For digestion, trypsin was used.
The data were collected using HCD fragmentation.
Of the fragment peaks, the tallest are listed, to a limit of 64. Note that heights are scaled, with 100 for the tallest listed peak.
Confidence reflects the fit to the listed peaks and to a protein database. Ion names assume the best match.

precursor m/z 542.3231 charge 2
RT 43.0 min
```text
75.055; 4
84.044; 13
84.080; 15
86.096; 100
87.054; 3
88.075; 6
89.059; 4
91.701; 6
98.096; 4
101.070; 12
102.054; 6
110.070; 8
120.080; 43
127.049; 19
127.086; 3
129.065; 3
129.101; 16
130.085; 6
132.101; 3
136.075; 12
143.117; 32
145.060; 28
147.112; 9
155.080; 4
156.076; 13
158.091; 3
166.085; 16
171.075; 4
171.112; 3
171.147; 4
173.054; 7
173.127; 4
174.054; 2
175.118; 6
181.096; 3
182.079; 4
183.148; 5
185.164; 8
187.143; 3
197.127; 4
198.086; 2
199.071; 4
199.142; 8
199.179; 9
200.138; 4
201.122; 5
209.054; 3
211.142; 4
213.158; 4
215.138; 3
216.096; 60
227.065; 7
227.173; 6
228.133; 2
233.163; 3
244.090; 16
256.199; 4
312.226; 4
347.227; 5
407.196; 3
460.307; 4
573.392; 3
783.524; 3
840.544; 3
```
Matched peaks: y1+ = 147.112; y3+ = 347.227; y4+ = 460.307; y5+ = 573.392; y7+ = 783.524; y8+ = 840.544; b1+ = 173.054; b2+ = 244.090; y1-H2O+ = 129.101; y1-NH3+ = 130.085; a1+ = 145.060; a2+ = 216.096; K-NH3 immonium = 84.080; L/I immonium = 86.096
Plausible peptides:
- (cam)-DAGPLLISLK [70%]
- none of these [30%]
Measured neutral mass: 1082.632 Da